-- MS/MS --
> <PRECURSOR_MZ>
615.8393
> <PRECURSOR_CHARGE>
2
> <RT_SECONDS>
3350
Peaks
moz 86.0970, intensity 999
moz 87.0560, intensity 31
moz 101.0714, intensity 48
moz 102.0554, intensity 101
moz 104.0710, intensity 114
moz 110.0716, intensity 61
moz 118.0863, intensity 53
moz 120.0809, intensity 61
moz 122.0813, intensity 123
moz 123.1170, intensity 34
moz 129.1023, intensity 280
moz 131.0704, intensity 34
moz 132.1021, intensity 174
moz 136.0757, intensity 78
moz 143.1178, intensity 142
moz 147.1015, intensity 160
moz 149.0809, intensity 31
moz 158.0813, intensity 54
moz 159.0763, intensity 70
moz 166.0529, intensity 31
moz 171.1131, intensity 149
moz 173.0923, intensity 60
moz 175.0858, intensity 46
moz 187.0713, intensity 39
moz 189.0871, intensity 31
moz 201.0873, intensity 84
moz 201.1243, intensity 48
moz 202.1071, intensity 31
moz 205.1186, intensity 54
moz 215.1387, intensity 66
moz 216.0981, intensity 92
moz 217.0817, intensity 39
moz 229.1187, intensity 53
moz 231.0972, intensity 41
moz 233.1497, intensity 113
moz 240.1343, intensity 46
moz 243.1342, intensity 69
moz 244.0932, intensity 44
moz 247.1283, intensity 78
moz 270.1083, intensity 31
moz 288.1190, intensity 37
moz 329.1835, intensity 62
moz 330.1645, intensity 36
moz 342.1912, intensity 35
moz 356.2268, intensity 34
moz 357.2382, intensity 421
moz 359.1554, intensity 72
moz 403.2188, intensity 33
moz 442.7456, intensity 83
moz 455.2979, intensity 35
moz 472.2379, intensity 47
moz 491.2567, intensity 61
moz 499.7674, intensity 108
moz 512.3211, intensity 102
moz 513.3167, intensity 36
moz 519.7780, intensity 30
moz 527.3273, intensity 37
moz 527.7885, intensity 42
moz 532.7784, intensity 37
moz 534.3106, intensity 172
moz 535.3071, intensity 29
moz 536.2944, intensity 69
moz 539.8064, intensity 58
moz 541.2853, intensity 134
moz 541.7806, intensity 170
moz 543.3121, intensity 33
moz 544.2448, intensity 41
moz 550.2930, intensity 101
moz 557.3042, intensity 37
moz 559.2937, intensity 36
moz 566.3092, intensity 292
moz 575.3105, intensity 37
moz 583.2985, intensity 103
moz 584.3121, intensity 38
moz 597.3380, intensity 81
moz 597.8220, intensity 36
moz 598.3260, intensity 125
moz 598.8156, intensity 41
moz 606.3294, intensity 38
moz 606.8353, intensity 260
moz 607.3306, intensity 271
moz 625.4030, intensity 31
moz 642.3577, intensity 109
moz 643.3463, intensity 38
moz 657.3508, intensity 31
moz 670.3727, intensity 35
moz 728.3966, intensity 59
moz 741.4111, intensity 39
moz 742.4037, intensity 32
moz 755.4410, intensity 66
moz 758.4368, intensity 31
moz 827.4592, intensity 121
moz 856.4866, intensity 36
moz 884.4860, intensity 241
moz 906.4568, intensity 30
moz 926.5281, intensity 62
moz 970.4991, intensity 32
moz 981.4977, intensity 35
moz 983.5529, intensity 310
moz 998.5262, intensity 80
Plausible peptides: {"REKIDLENTL": "99%"}
Cleavages seen: 6 of 9; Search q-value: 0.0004; Protein: Coiled-coil domain-containing protein 6 (CCDC6, Q16204); Residues: 197-206; Taxon: Homo sapiens; Precursor neutral mass: 1229.664 Da
Annotation: 86.0970 (immonium L/I) | 87.0560 (immonium N) | 102.0554 (immonium E) | 132.1021 (y1) | 215.1387 (y2-H2O) | 233.1497 (y2) | 329.1835 (y3-H2O) | 330.1645 (y3-NH3) | 442.7456 (b7++) | 491.2567 (b8-NH3++) | 499.7674 (b8++) | 527.3273 (b4) | 541.2853 (b9-H2O++) | 541.7806 (b9-NH3++) | 550.2930 (b9++) | 606.8353 (precursor-H2O++) | 607.3306 (precursor-NH3++) | 642.3577 (b5) | 755.4410 (b6) | 856.4866 (a7) | 884.4860 (b7) | 981.4977 (b8-NH3) | 998.5262 (b8)

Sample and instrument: Sample: Homo sapiens. Conditions of this sample: strain: HMy2.C1R transfected with HLA-B*40:02; material: B lymphoblastoid cells; extract: HLA class I-bound peptides (W6/32 immunoaffinity, acid elution). Keep in mind that nobody digested this sample with a protease before measuring it. Instrument used: Q Exactive. Fragmentation used: HCD.